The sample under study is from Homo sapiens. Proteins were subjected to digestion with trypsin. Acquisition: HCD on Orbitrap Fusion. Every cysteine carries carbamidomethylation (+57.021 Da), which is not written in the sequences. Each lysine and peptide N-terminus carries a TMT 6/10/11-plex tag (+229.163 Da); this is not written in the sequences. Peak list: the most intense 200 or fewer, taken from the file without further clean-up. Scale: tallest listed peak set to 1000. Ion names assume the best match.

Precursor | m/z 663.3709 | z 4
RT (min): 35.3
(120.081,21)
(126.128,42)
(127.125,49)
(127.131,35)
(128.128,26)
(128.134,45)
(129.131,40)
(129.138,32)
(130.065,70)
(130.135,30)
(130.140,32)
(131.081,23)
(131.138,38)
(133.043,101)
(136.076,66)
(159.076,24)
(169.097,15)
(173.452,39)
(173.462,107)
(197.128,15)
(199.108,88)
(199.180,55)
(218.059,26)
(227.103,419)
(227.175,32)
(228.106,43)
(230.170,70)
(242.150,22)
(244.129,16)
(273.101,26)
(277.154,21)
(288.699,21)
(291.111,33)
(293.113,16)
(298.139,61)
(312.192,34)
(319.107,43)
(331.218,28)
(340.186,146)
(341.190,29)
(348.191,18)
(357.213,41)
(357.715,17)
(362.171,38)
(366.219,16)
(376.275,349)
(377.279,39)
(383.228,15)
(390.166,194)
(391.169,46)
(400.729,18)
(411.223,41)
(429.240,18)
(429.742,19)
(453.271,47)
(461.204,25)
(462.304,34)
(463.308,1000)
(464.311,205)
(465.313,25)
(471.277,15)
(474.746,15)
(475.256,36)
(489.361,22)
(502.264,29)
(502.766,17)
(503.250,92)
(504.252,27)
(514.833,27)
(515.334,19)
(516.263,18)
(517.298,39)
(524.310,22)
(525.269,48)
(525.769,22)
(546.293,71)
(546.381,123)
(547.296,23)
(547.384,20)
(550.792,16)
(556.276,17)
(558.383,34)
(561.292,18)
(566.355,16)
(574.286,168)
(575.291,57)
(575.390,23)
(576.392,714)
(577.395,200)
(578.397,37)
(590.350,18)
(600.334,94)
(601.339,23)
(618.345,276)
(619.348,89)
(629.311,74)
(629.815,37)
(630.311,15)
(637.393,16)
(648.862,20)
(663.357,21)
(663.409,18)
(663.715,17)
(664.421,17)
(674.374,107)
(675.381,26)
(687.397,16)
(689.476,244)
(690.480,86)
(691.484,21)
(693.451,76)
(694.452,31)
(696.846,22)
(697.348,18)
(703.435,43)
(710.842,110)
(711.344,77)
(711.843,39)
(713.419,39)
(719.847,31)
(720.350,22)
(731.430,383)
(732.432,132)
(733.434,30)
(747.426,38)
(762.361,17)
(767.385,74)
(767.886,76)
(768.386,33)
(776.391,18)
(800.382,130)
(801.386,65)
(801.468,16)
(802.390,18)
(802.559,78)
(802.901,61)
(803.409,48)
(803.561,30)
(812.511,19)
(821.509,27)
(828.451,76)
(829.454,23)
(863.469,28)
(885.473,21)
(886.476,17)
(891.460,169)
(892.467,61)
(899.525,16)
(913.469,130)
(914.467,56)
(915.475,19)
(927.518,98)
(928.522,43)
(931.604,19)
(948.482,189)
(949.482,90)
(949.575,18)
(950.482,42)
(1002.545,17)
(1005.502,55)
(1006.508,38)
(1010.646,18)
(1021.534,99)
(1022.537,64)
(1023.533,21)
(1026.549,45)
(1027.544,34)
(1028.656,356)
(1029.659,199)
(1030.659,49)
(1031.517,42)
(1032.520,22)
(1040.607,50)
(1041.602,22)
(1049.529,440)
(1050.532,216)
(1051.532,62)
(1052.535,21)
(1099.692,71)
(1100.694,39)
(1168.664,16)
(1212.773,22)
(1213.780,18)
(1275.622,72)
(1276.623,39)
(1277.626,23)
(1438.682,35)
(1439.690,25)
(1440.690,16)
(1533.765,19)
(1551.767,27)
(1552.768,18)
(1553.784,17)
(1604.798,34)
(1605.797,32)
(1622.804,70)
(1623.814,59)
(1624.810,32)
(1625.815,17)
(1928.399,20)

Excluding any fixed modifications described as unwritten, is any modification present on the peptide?
No, none to report.

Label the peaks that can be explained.
- y2, 463.308
- y3, 576.392
- b7, 1049.529
- int(PE), 227.103
- b4, 731.430
- y7, 1028.656
- y1, 376.275
- b3, 618.345
- y4, 689.476
- b7 iso1, 1050.532
- y2 iso1, 464.311
- y3 iso1, 577.395
- y7 iso1, 1029.659
- int(PEY), 390.166
- b6, 948.482
- b5, 891.460
- int(PEYLA), 574.286
- int(PEI), 340.186
- b4 iso1, 732.432
- imm(C(cam)), 133.043
- a7, 1021.534
- b3-H2O, 600.334
- int(PEYL), 503.250
- b6 iso1, 949.482
- b3 iso1, 619.348
- int(TP), 199.108
- y4 iso1, 690.480
- y5, 802.559
- b9, 1275.622
- y8, 1099.692
- whole tag, 230.170
- b12, 1622.804
- imm(Y), 136.076
- a7 iso1, 1022.537
- b7 iso2, 1051.532
- b5 iso1, 892.467
- int(APE), 298.139
- b12 iso1, 1623.814
- int(PEYLA) iso1, 575.291
- int(II-CO), 199.180
- reporter, 127.125
- y7 iso2, 1030.659
- int(PEII), 453.271
- int(PEY) iso1, 391.169
- reporter, 128.134
- a4, 703.435
- int(PE) iso1, 228.106
- int(CGT), 319.107
- b6 iso2, 950.482
- reporter, 126.128
- b7-H2O, 1031.517
- int(LAPE), 411.223
- reporter, 129.131
- b2, 517.298
- b9 iso1, 1276.623
- b4-H2O, 713.419
- y8 iso1, 1100.694
- y1 iso1, 377.279
- reporter, 131.138
- y3 iso2, 578.397
- b10, 1438.682
- reporter, 127.131
- b12-H2O, 1604.798
- y3-H2O, 558.383
- b12 iso2, 1624.810
- reporter, 129.138
- b12-H2O iso1, 1605.797
- int(II), 227.175
- reporter, 130.140
- b4 iso2, 733.434
- reporter, 130.135
- y5 iso1, 803.561
- int(PEI) iso1, 341.190
- a5, 863.469
- b1, 331.218
- b11, 1551.767
- int(PEYL) iso1, 504.252
- y7²⁺, 514.833
- reporter, 128.128
- int(CG), 218.059
- y2 iso2, 465.313
- b10 iso1, 1439.690
- int(GT), 159.076
- int(GT-CO), 131.081
- b3-H2O iso1, 601.339
- b9 iso2, 1277.626
- y9, 1212.773
- b7-H2O iso1, 1032.520
- y3²⁺, 288.699
- a7 iso2, 1023.533
- y4 iso2, 691.484
- b7 iso3, 1052.535
- int(YL), 277.154
- b11-H2O, 1533.765
- y6, 931.604
- y7²⁺ iso1, 515.334
- b11 iso1, 1552.768
- y7-H2O, 1010.646
- int(YLA), 348.191
- y9 iso1, 1213.780
- a3, 590.350
- b11 iso2, 1553.784
- b12 iso3, 1625.815
- int(EY), 293.113
- int(PEIIL), 566.355
- y12²⁺, 801.468
- b10 iso2, 1440.690
- int(AP), 169.097

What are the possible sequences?
TWTLCGTPEYLAPEIILSK
Confidence: confident, 99%

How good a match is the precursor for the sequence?
Error +1.9 ppm vs. calculated m/z 663.3696.

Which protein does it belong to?
cAMP-dependent protein kinase catalytic subunit alpha (PRKACA, P17612), residues 196 to 214; the same sequence is also encoded elsewhere (other genes: 2).

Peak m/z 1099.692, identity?
Ion y8 is the peak at m/z 1099.692: the last 8 residues (APEIILSK), charge 1+.